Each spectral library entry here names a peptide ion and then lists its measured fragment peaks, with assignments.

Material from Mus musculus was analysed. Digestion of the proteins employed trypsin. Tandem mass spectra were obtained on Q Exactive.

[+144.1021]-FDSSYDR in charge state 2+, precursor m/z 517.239
(101.071,68)
(110.071,292)
(136.076,234) "immonium Y"
(145.108,375) "tag ion"
(158.092,115) "y1-NH3"
(175.119,677) "y1"
(185.056,96)
(200.139,191)
(202.082,74)
(212.067,89)
(213.051,71)
(213.087,55)
(228.134,61)
(228.182,93)
(230.077,553)
(233.129,136)
(246.157,61)
(259.152,77)
(261.123,66)
(273.120,93) "y2-NH3"
(273.168,483)
(274.152,78)
(277.685,56)
(288.203,59)
(291.215,999)
(298.139,107)
(301.199,99)
(343.161,71)
(358.257,68)
(361.749,82)
(375.235,67)
(375.747,66)
(378.247,149)
(386.252,390)
(388.268,125)
(392.263,432)
(402.247,182)
(404.299,95)
(407.205,95) "b2"
(417.265,62)
(420.257,173)
(436.182,56) "y3-NH3"
(483.292,69)
(487.336,78)
(491.804,74)
(493.273,55)
(505.347,89)
(531.290,146)
(547.322,131)
(548.317,101)
(562.369,466)
(563.258,90) "b4-H2O"
(581.268,58) "b4"
(627.274,419) "y5"
(673.327,58)
(673.401,232)
(690.428,139)
(742.301,242) "y6"
(819.456,79)
(859.361,78) "b6"
(888.443,187)
(889.370,553)
(889.470,125)
(890.491,189)
Conf.: 0.99

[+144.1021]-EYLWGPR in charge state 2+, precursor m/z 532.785
(102.055,37) "immonium E"
(110.071,56)
(112.087,38) "immonium R-NH3"
(120.081,51)
(130.065,35)
(133.043,56)
(136.076,125) "immonium Y"
(145.108,277) "tag ion"
(145.114,38)
(158.092,107) "y1-NH3"
(159.092,107) "immonium W"
(175.119,326) "y1"
(202.130,34)
(212.139,42)
(215.114,52)
(228.183,42)
(232.141,34)
(246.157,200) "a1"
(255.145,234) "y2-NH3"
(272.172,52) "y2"
(274.152,270) "b1"
(291.215,305)
(293.113,63)
(312.167,259) "y3-NH3"
(322.187,60)
(329.193,143) "y3"
(346.650,54)
(390.283,82)
(393.225,59)
(405.257,41)
(406.197,39)
(409.228,53)
(430.241,101)
(430.757,51)
(437.215,243) "b2"
(477.242,51)
(478.315,37)
(481.219,48)
(488.258,53)
(498.246,147) "y4-NH3"
(506.309,93)
(515.273,270) "y4"
(522.305,106) "a3"
(549.313,52)
(550.300,247) "b3"
(577.311,44)
(613.342,72)
(618.337,41)
(620.343,43)
(628.357,217) "y5"
(636.420,64)
(664.339,42)
(676.886,51)
(721.348,51)
(726.419,52)
(729.354,47)
(749.443,50)
(791.420,587) "y6"
(793.400,120) "b5"
(808.471,67)
(834.434,47)
(902.451,66)
(920.461,999)
(921.555,75)
Conf.: 0.99